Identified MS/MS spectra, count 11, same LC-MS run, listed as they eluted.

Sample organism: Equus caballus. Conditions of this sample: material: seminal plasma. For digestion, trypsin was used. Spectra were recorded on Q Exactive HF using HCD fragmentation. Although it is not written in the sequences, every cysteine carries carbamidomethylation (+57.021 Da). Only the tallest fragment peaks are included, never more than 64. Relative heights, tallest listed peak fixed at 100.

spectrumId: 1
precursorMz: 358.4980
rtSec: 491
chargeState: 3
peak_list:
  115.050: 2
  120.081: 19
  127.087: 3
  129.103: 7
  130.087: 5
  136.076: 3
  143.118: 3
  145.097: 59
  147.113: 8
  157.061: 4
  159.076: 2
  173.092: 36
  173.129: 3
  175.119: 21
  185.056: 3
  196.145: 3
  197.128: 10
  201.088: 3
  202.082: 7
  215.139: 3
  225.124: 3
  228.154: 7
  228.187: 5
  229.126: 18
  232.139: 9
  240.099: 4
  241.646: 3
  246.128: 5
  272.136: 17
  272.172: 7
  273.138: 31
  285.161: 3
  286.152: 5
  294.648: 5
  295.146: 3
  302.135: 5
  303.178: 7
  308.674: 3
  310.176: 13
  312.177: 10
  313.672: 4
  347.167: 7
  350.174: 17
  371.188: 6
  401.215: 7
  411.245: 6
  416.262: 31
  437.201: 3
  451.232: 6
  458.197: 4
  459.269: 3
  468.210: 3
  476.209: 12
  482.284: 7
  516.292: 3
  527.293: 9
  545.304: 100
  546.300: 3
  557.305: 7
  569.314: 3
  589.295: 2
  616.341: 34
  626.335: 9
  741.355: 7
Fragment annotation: 175.119 is y1 +R, 312.177 is y2 +H, 411.245 is y3 +V, 482.284 is y4 +A, 241.646 is y4(2+), 569.314 is y5 +S, 285.161 is y5(2+), 626.335 is y6 +G, 313.672 is y6(2+), 741.355 is y7 +D, 371.188 is y7(2+), 202.082 is b2 +SN, 185.056 is b2-NH3
Hits:
* SNMDGSAVHR (prob. 0.90)
Share of listed intensity explained: 14% | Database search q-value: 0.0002

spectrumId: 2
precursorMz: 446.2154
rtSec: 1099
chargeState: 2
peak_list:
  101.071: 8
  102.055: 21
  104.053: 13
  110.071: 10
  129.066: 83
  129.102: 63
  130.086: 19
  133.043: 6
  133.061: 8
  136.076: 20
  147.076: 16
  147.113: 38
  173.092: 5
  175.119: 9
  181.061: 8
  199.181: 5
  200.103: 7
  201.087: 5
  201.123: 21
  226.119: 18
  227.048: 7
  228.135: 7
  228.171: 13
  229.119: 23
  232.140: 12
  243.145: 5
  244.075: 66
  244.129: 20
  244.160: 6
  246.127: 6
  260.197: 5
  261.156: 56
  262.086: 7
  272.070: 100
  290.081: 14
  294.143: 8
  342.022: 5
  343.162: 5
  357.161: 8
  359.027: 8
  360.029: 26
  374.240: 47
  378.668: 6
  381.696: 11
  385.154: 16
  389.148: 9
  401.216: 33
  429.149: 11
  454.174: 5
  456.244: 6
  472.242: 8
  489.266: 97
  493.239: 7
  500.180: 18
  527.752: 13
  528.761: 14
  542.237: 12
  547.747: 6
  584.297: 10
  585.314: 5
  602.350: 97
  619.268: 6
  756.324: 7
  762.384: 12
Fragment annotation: 147.113 is y1 +K, 261.156 is y2 +N, 374.240 is y3 +L, 489.266 is y4 +D, 602.350 is y5 +L, 762.384 is y6 +C, 381.696 is y6(2+), 290.081 is b2 +EC, 129.102 is y1-H2O, 130.086 is y1-NH3, 243.145 is y2-H2O, 244.129 is y2-NH3, 472.242 is y4-NH3, 272.070 is b2-H2O, 385.154 is b3-H2O, 500.180 is b4-H2O, 102.055 is a1, 262.086 is a2, 201.123 is internal LD-CO, 228.135 is internal LN, 229.119 is internal LD, 343.162 is internal DLN, 389.148 is internal CLD, 456.244 is internal LDLN, 133.043 is Imm-C(cam)
Hits:
* ECLDLNK (prob. 0.99)
Share of listed intensity explained: 58% | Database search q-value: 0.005

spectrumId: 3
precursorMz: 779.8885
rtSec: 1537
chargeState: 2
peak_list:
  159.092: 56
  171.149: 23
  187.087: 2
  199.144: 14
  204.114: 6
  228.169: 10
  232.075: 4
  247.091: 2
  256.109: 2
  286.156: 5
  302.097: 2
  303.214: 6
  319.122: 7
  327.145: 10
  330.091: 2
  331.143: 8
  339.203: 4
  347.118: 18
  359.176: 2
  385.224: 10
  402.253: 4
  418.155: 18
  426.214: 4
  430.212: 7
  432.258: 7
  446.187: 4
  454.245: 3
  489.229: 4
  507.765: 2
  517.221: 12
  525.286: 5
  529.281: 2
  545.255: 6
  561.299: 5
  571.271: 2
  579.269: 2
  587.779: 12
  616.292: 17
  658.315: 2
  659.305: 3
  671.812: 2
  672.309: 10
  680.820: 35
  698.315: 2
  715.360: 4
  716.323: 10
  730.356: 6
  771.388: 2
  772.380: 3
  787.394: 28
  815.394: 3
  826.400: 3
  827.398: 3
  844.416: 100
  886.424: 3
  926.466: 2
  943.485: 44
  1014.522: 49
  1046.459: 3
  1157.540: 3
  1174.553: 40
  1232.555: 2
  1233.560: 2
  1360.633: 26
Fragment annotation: 303.214 is y2 +RK, 432.258 is y3 +E, 561.299 is y4 +E, 787.394 is y6 +PE, 844.416 is y7 +G, 943.485 is y8 +V, 1014.522 is y9 +A, 507.765 is y9(2+), 1174.553 is y10 +C, 587.779 is y10(2+), 1360.633 is y11 +W, 680.820 is y11(2+), 730.356 is y12(2+) +V, 199.144 is b2 +VV, 385.224 is b3 +W, 545.255 is b4 +C, 616.292 is b5 +A, 715.360 is b6 +V, 772.380 is b7 +G, 826.400 is y7-H2O, 827.398 is y7-NH3, 926.466 is y8-NH3, 579.269 is y10-NH3(2+), 671.812 is y11-H2O(2+), 672.309 is y11-NH3(2+), 171.149 is a2, 232.075 is internal CA, 286.156 is internal VW, 319.122 is internal WC-CO, 331.143 is internal CAV, 347.118 is internal WC, 418.155 is internal WCA, 446.187 is internal VWC, 517.221 is internal VWCA, 159.092 is Imm-W
Hits:
* VVWCAVGPEEERK (prob. 0.99)
Share of listed intensity explained: 85% | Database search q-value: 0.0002

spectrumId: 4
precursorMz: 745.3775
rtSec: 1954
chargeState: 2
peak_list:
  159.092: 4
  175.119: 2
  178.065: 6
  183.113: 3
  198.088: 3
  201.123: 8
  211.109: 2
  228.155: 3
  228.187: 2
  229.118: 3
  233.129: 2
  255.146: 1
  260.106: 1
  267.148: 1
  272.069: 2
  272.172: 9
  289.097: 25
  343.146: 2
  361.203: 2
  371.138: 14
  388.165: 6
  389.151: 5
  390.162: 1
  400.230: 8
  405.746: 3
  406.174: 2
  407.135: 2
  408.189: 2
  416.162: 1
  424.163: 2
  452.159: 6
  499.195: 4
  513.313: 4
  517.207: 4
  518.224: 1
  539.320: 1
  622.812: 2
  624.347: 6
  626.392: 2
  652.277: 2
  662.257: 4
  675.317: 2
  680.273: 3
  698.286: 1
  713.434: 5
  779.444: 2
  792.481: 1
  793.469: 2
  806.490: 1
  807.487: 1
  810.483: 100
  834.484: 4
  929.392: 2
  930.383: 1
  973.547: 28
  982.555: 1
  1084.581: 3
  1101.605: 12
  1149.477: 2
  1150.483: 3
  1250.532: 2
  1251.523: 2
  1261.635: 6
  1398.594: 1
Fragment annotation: 175.119 is y1 +R, 272.172 is y2 +P, 400.230 is y3 +Q, 513.313 is y4 +I, 626.392 is y5 +L, 713.434 is y6 +S, 810.483 is y7 +P, 405.746 is y7(2+), 973.547 is y8 +Y, 1101.605 is y9 +Q, 1261.635 is y10 +C, 229.118 is b2 +EV, 389.151 is b3 +C, 517.207 is b4 +Q, 680.273 is b5 +Y, 255.146 is y2-NH3, 792.481 is y7-H2O, 1084.581 is y9-NH3, 622.812 is y10-NH3(2+), 211.109 is b2-H2O, 371.138 is b3-H2O, 499.195 is b4-H2O, 662.257 is b5-H2O, 201.123 is a2, 652.277 is a5, 260.106 is internal VC, 289.097 is internal CQ, 388.165 is internal VCQ, 452.159 is internal CQY, 539.320 is internal PSLIQ
Hits:
* EVCQYPSLIQPR (prob. 0.99)
Share of listed intensity explained: 78% | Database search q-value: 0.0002

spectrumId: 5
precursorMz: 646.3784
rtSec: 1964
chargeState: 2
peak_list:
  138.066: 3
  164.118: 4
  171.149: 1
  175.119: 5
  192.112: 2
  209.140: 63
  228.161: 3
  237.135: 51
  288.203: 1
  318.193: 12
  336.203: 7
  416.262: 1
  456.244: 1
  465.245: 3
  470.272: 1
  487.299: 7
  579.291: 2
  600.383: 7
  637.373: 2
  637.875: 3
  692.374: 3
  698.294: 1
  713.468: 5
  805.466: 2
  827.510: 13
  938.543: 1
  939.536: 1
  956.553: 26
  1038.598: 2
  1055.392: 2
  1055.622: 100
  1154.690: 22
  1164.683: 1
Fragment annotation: 175.119 is y1 +R, 288.203 is y2 +I, 416.262 is y3 +Q, 487.299 is y4 +A, 600.383 is y5 +I, 713.468 is y6 +L, 827.510 is y7 +N, 956.553 is y8 +E, 1055.622 is y9 +V, 1154.690 is y10 +V, 237.135 is b2 +HV, 336.203 is b3 +V, 465.245 is b4 +E, 579.291 is b5 +N, 692.374 is b6 +L, 470.272 is y4-NH3, 938.543 is y8-H2O, 1038.598 is y9-NH3, 318.193 is b3-H2O, 209.140 is a2, 637.373 is precursor-H2O(2+), 456.244 is internal VENL, 637.875 is precursor-H2O(2+) 13C
Hits:
* HVVENLIAQIR (prob. 0.99)
Share of listed intensity explained: 94% | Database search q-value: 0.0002

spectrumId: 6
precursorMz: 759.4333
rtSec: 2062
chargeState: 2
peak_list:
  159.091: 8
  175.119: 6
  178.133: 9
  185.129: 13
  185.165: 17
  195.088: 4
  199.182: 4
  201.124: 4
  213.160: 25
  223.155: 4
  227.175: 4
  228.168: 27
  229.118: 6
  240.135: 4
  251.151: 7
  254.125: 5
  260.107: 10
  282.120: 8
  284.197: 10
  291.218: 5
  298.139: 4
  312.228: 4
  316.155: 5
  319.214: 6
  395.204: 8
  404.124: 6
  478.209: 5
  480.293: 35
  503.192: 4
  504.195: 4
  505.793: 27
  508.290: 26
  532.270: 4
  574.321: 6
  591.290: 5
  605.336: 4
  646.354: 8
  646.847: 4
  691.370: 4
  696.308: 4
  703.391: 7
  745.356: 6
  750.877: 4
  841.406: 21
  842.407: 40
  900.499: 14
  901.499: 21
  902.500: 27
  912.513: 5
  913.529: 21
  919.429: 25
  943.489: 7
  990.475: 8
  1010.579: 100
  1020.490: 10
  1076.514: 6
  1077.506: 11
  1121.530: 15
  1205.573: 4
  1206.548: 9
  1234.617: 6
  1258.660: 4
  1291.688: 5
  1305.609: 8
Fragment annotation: 175.119 is y1 +R, 703.391 is y6, 913.529 is y8 +PL, 1010.579 is y9 +P, 505.793 is y9(2+), 574.321 is y10(2+) +H, 1291.688 is y12 +SG, 646.354 is y12(2+), 227.175 is b2 +IL, 508.290 is b5 +SGH, 605.336 is b6 +P, 199.182 is a2, 480.293 is a5, 282.120 is internal SGH, 395.204 is internal LSGH
Hits:
* ILSGHPPLGFLNPR (prob. 0.90)
Share of listed intensity explained: 37% | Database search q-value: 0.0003

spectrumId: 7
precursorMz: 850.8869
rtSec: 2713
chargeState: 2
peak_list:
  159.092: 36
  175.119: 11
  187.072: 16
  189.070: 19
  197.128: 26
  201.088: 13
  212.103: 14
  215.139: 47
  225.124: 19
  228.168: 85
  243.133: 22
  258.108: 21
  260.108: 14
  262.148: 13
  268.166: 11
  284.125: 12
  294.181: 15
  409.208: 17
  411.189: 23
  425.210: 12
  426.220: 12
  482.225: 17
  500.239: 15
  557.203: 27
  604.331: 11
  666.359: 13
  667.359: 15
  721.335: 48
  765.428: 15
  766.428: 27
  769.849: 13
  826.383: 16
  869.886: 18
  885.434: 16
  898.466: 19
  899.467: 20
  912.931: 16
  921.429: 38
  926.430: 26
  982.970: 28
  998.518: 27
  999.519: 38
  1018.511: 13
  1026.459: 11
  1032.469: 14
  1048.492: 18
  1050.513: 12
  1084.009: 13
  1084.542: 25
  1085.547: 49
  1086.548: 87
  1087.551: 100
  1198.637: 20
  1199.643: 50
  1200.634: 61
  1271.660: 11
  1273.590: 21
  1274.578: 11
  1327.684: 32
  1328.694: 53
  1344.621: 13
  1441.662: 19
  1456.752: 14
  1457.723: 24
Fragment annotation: 409.208 is y3 +FDK, 885.434 is y7, 998.518 is y8 +L, 1273.590 is y10 +DC, 1344.621 is y11 +A, 1441.662 is y12 +P, 721.335 is y12(2+), 189.070 is b2 +MG, 260.108 is b3 +A
Hits:
* MGAPADCLAEYLFDK (prob. 0.90)
Share of listed intensity explained: 12% | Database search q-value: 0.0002

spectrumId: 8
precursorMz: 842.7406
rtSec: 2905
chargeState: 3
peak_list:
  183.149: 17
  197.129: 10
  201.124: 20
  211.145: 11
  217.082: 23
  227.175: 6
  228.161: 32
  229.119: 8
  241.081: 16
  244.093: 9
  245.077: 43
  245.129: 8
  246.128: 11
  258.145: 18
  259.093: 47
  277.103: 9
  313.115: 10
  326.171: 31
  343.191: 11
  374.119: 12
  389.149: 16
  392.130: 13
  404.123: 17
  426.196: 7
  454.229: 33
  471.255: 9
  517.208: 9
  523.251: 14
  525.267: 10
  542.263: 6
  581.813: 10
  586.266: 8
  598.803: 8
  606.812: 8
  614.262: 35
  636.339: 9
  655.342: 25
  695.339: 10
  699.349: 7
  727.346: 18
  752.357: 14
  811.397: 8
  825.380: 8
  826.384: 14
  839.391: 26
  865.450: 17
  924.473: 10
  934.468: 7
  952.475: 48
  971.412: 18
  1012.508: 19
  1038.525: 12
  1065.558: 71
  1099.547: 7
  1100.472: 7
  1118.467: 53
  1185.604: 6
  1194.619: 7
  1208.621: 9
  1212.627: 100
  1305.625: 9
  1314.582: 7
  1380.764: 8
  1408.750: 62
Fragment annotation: 277.103 is y2 +EE, 392.130 is y3 +D, 1118.467 is y9, 1314.582 is y11 +PV, 201.124 is b2 +SL, 258.145 is b3 +G, 839.391 is b8, 952.475 is b9 +I, 1065.558 is b10 +I, 1212.627 is b11 +F, 606.812 is b11(2+), 655.342 is b12(2+) +P, 1408.750 is b13 +V, 259.093 is y2-H2O, 374.119 is y3-H2O, 934.468 is b9-H2O, 1194.619 is b11-H2O, 811.397 is a8, 924.473 is a9, 183.149 is internal PI-CO, 197.129 is internal PV, 211.145 is internal PI, 217.082 is internal TD, 227.175 is internal II, 229.119 is internal ID, 244.093 is internal DQ, 245.077 is internal DE, 245.129 is internal FP, 326.171 is internal PID, 389.149 is internal CID, 404.123 is internal DQC, 454.229 is internal PIDQ, 517.208 is internal IDQC, 614.262 is internal PIDQC, 727.346 is internal PIDQCI
Hits:
* SLGLTDDHIIFPVPIDQCIDEE (prob. 0.90)
Share of listed intensity explained: 72% | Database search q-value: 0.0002

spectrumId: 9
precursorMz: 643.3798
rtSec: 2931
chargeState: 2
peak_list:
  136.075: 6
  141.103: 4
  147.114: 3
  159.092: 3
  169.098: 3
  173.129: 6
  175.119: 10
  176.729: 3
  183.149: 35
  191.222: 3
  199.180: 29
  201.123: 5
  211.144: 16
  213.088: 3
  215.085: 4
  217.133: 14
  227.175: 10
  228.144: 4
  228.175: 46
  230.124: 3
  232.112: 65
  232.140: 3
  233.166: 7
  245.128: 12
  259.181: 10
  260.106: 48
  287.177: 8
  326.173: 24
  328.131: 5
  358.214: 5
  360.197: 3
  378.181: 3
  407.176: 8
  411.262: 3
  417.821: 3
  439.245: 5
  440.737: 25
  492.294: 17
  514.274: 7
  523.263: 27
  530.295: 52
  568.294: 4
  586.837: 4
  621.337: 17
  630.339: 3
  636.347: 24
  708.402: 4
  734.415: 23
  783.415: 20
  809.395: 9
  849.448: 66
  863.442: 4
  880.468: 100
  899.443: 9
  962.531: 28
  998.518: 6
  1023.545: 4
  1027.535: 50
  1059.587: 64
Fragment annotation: 175.119 is y1 +R, 492.294 is y4 +GLF, 621.337 is y5 +E, 734.415 is y6 +L, 849.448 is y7 +D, 962.531 is y8 +L, 1059.587 is y9 +P, 530.295 is y9(2+), 586.837 is y10(2+) +L, 227.175 is b2 +IL, 199.180 is a2, 326.173 is internal PLD
Hits:
* ILPLDLEGLFR (prob. 0.99)
Share of listed intensity explained: 35% | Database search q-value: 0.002
Likely co-fragmented peptide: CVFPFIYQGR/2 at m/z 643.82, with 232.140 is y2, 260.106 is b2, 360.197 is y3, 407.176 is b3, 523.263 is y4, 636.347 is y5, 783.415 is y6, 880.468 is y7, 1027.535 is y8

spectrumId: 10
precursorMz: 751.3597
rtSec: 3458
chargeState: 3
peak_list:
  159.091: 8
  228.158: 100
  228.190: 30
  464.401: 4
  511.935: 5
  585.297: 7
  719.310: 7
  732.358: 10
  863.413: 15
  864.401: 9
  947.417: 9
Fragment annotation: 719.310 is y5, 947.417 is y7 +DI, 585.297 is b5, 732.358 is b6 +F, 863.413 is b7 +M
Hits:
* AREDIFMVTLEDIMDYYK (prob. 0.90)
Share of listed intensity explained: 23% | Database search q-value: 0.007

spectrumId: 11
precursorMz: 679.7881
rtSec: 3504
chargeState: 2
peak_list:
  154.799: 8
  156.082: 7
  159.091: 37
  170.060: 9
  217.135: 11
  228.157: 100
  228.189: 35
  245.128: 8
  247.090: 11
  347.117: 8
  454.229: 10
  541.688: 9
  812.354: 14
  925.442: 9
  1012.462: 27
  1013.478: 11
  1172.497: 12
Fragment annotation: 454.229 is y4, 812.354 is y7 +NED, 925.442 is y8 +L, 1012.462 is y9 +S, 1172.497 is y10 +C, 347.117 is b2 +WC, 159.091 is Imm-W
Hits:
* WCSLNEDYSGK (prob. 0.99)
Share of listed intensity explained: 36% | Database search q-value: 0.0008